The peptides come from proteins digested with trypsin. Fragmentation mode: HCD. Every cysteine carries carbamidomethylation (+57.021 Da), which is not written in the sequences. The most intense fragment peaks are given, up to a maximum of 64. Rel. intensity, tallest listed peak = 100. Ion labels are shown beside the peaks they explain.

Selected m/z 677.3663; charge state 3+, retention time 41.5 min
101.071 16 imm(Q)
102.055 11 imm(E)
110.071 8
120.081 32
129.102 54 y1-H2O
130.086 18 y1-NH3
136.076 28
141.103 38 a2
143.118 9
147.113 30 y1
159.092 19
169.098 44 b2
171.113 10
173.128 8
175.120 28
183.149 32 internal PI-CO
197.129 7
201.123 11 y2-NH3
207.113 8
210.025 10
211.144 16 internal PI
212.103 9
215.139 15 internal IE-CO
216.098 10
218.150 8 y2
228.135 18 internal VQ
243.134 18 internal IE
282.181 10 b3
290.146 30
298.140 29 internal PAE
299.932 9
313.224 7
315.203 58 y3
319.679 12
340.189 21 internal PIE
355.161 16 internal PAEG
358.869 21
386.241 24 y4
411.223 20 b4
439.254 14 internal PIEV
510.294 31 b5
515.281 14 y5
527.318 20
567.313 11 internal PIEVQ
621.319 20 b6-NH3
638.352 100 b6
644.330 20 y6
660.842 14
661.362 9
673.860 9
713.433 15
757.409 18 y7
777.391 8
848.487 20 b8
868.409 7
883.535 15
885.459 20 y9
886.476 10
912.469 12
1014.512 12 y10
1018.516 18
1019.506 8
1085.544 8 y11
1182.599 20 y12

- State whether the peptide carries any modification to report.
  No, nothing to report.

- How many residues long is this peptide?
  Length: 20 residues.

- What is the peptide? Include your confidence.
  APIEVQPLPAEGALEEAPAK (99%)